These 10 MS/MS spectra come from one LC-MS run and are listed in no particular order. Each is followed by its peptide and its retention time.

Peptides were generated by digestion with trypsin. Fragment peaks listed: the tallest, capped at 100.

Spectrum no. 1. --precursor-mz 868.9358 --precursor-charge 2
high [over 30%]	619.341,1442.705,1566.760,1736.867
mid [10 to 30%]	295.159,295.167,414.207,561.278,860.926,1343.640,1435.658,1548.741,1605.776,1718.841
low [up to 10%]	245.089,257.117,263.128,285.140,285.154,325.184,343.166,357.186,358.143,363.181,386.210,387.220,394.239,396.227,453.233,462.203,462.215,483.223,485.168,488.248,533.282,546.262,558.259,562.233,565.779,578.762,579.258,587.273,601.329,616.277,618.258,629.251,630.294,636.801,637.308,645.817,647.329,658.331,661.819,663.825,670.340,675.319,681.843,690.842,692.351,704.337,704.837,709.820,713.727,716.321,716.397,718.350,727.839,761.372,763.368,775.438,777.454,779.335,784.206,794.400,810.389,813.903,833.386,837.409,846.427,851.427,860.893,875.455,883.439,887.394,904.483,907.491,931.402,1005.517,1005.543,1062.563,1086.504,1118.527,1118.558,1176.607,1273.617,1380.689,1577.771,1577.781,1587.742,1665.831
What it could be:
- AVWGFNGTERPGAVYL (high, 99%)
Fragment assignments: 295.17 is y2, 325.18 is PGAV internal, 357.19 is b3, 394.24 is y3, 414.21 is b4, 488.25 is PGAVY internal, 533.28 is a5, 561.28 is b5, 619.34 is y6, 636.80 is b12(2+), 647.33 is a6, 663.83 is b13-17(2+), 675.32 is b6, 681.84 is y13-18(2+), 690.84 is y13(2+), 775.44 is y7, 794.40 is b15-18(2+), 833.39 is b8, 904.48 is y8, 1005.54 is y9, 1062.56 is y10, 1118.53 is b10, 1176.61 is y11, 1343.64 is b13, 1380.69 is y13, 1442.71 is b14, 1548.74 is y14-18, 1566.76 is y14, 1577.77 is a15, 1587.74 is b15-18, 1605.78 is b15, 1665.83 is y15, 1736.87 is p
RT (min): 66.3

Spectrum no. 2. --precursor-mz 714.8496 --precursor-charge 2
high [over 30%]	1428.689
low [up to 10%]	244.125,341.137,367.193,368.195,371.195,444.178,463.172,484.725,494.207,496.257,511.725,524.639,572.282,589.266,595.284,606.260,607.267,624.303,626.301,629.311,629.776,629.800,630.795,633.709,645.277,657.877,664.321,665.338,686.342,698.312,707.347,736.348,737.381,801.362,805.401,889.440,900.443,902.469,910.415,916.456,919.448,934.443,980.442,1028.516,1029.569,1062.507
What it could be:
- GIDDKYLEQYGK (high, 99%)
Fragment assignments: 367.19 is y3, 572.28 is y9(2+), 607.27 is y5-17, 624.30 is y5, 629.80 is y10(2+), 686.34 is y11(2+), 737.38 is y6, 805.40 is b7, 900.44 is y7, 916.46 is b8-18, 934.44 is b8, 1062.51 is b9, 1428.69 is p
RT (min): 30.8

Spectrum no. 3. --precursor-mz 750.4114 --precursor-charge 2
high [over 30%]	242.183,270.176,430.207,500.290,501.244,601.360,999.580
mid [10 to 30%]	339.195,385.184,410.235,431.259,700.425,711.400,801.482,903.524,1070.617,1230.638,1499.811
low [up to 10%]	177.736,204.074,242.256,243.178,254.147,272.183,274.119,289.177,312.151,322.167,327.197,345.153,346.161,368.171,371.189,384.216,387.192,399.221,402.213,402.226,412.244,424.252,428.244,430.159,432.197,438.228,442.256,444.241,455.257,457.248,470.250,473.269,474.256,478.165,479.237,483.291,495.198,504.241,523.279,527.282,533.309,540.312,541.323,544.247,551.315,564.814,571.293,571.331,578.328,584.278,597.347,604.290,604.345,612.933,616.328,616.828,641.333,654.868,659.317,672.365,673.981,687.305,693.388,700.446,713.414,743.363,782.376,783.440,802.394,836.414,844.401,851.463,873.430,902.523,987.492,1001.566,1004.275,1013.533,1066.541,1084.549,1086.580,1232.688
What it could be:
- (+57.02)-VIC(+57.02)APTTVGIAAAAK (fairly high, 90%)
Fragment assignments: 242.18 is a2, 270.18 is b2, 274.12 is IC(+57.02) internal, 327.20 is IAAA internal, 345.15 is IC(+57.02)A internal, 371.19 is APTT internal, 399.22 is PTTV internal, 402.21 is a3, 430.21 is b3, 431.26 is y5, 500.29 is y11(2+), 501.24 is b4, 601.36 is y7, 672.37 is y14(2+), 700.43 is y8, 782.38 is b7-18, 801.48 is y9, 902.52 is y10, 999.58 is y11, 1070.62 is y12, 1230.64 is y13, 1499.81 is p
RT (min): 43.8

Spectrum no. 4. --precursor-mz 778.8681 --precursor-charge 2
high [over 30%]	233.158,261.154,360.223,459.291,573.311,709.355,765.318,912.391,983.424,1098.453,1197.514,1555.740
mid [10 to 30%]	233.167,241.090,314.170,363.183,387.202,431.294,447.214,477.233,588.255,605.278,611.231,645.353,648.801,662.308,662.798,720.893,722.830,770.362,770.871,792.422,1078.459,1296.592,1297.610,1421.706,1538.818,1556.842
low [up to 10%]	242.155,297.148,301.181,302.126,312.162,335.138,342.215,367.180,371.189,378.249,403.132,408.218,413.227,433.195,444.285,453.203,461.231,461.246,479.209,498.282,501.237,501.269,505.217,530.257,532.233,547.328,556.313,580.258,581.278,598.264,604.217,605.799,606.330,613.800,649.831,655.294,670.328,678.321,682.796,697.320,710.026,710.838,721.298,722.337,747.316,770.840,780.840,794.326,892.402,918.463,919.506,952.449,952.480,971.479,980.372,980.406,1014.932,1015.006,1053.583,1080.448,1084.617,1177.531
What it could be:
- LFVVDAFC(+57.02)GANKDT (high, 99%)
Fragment assignments: 233.17 is a2, 314.17 is VVD internal, 342.22 is b3-18, 360.22 is b3, 363.18 is y3, 459.29 is b4, 477.23 is y4, 530.26 is y5-18, 556.31 is b5-18, 588.26 is y6-17, 605.28 is y6, 645.35 is b6, 648.80 is y12(2+), 710.84 is b13-17(2+), 722.34 is y13(2+), 747.32 is y7-18, 765.32 is y7, 770.36 is p-17(2+), 792.42 is b7, 912.39 is y8, 952.45 is b8, 983.42 is y9, 1080.45 is y10-18, 1098.45 is y10, 1177.53 is b11-17, 1197.51 is y11, 1296.59 is y12
RT (min): 59.4

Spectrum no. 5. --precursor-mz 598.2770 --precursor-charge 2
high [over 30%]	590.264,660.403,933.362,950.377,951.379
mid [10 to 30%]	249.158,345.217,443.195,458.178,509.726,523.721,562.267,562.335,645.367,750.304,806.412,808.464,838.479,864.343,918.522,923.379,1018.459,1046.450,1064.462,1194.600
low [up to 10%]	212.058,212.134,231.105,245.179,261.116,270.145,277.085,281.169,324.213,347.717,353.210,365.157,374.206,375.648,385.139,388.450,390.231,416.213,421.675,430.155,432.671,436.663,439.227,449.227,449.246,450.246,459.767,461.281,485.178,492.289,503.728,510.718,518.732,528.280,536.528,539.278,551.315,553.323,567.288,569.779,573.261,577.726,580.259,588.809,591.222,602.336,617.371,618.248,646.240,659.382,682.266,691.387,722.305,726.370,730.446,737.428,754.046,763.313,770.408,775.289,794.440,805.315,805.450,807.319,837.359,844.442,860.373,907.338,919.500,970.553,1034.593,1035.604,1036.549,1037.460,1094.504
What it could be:
- TGFHFC(+57.02)GGSLI (high, 99%)
Fragment assignments: 375.65 is b6(2+), 432.67 is b8(2+), 443.20 is b4, 523.72 is b10-18(2+), 590.26 is b5, 722.31 is a6, 750.30 is b6, 807.32 is b7, 864.34 is b8, 923.38 is a9, 933.36 is b9-18, 951.38 is b9, 1046.45 is b10-18, 1064.46 is b10, 1094.50 is y10
RT (min): 57.1

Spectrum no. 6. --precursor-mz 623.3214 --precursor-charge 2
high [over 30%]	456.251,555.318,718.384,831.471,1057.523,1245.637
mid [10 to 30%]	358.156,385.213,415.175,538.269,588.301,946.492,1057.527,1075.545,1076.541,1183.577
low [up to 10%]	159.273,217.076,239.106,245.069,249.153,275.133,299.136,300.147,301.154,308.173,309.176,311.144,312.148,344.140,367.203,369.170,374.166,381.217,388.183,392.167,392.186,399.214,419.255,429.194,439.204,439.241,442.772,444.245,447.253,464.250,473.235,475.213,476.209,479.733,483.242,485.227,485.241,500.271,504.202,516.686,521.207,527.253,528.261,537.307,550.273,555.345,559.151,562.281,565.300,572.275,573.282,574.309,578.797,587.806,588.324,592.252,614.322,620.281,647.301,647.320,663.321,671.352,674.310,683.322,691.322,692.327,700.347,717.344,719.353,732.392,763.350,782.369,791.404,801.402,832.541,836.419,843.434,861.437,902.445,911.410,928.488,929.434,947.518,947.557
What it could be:
- AVEDLYVAHTK (high, 99%)
Fragment assignments: 300.15 is b3, 344.14 is VED internal, 358.16 is EDL internal, 367.20 is y3-18, 385.21 is y3, 415.18 is b4, 447.25 is LYVA internal, 456.25 is y4, 528.26 is b5, 537.31 is y5-18, 538.27 is y9(2+), 550.27 is b10(2+), 555.32 is y5, 578.80 is y10-18(2+), 587.81 is y10(2+), 614.32 is p-18(2+), 691.32 is b6, 718.38 is y6, 831.47 is y7, 843.43 is b8-18, 861.44 is b8, 928.49 is y8-18, 946.49 is y8, 1057.53 is y9-18, 1075.55 is y9, 1245.64 is p
RT (min): 16.4

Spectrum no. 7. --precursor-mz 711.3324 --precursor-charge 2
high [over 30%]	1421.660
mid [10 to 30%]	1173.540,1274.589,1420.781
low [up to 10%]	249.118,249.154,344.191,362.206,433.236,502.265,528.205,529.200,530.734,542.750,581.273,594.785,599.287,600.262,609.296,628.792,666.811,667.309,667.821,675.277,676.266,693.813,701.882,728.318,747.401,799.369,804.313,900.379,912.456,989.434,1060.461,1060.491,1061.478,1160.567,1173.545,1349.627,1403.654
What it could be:
- FTLAGKEFHEGDA (high, 99%)
Fragment assignments: 249.12 is b2, 344.19 is b3-18, 362.21 is b3, 433.24 is b4, 528.21 is y5, 530.73 is y10(2+), 609.30 is b11(2+), 628.79 is y12-18(2+), 666.81 is b12(2+), 667.31 is b12(2+) iso1, 675.28 is y6, 747.40 is b7, 804.31 is y7, 989.43 is y9, 1060.46 is y10, 1160.57 is b10, 1173.55 is y11, 1274.59 is y12, 1421.66 is p
RT (min): 29.6

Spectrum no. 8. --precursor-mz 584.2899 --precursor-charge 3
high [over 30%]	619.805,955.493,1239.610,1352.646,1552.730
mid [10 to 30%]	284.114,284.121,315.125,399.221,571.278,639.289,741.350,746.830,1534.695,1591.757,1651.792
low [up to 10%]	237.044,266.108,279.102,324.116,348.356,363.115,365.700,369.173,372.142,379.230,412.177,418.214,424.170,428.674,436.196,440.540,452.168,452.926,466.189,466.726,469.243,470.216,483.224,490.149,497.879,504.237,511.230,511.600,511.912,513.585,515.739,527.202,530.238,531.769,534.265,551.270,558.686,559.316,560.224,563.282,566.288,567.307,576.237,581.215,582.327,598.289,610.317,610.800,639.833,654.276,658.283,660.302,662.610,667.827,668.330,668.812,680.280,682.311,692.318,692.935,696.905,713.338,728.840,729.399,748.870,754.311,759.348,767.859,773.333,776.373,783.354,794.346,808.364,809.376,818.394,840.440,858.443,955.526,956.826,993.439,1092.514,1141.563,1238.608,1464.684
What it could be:
- VVAQ(+0.98)NPGEPEFHQAVK (fairly high, 95%)
Fragment assignments: 284.12 is PGE internal, 315.13 is AQ(+0.98)N internal, 399.22 is b4, 412.18 is AQ(+0.98)NP internal, 469.24 is y8-18(2+), 511.23 is PEFH internal, 534.27 is y9-17(2+), 551.27 is y15(3+), 571.28 is y10(2+), 582.33 is y5, 610.32 is b6, 610.80 is y11-18(2+), 619.81 is y11(2+), 639.29 is PEFHQ internal, 667.83 is y12-18(2+), 729.40 is y6, 741.35 is y13(2+), 767.86 is y14-18(2+), 840.44 is y7-18, 858.44 is y7, 955.49 is y8, 1141.56 is y10, 1238.61 is y11, 1352.65 is y12, 1464.68 is y13-17, 1534.70 is y14-18, 1552.73 is y14, 1651.79 is y15
RT (min): 21.2

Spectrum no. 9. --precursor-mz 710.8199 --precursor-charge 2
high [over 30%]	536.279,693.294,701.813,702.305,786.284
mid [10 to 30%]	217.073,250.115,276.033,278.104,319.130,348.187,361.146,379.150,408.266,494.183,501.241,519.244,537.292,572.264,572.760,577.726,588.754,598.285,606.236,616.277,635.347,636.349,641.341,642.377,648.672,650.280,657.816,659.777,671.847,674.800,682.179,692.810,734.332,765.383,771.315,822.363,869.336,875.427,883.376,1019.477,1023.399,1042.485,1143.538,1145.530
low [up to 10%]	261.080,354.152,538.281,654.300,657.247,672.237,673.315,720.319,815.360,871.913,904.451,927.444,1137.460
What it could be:
- NYTDYEVPYTR (high, 99%)
Fragment assignments: 250.12 is a2, 361.15 is b3-18, 494.18 is b4, 519.24 is y4-17, 536.28 is y4, 572.26 is y9(2+), 572.76 is y9(2+) iso1, 635.35 is y5, 657.25 is b5, 701.81 is p-18(2+), 702.31 is p-17(2+), 786.28 is b6, 927.44 is y7, 1042.49 is y8, 1143.54 is y9
RT (min): 33.8

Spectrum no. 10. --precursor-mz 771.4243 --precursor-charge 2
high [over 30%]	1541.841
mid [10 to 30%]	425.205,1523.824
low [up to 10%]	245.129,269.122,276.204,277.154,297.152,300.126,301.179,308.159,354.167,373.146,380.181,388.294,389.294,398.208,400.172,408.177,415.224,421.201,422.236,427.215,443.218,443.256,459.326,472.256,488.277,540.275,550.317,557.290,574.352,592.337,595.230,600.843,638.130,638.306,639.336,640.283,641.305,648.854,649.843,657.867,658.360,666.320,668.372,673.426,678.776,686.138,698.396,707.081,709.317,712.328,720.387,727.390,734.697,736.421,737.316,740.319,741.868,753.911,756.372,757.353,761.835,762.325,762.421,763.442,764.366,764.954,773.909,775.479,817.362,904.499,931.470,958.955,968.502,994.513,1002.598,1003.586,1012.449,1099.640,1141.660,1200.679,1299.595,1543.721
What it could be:
- AGVNTPVETVDAIKK (high, 99%)
Fragment assignments: 388.29 is y3, 443.22 is b5, 443.26 is y8-18(2+), 459.33 is y4, 540.28 is b6, 550.32 is y10(2+), 574.35 is y5, 592.34 is y11-17(2+), 600.84 is y11(2+), 639.34 is b7, 648.85 is y12-18(2+), 657.87 is y12(2+), 673.43 is y6, 698.40 is y13-18(2+), 727.39 is y14-17(2+), 762.42 is p-18(2+), 968.50 is b10, 1002.60 is y9, 1099.64 is y10, 1200.68 is y11, 1541.84 is p
RT (min): 27.4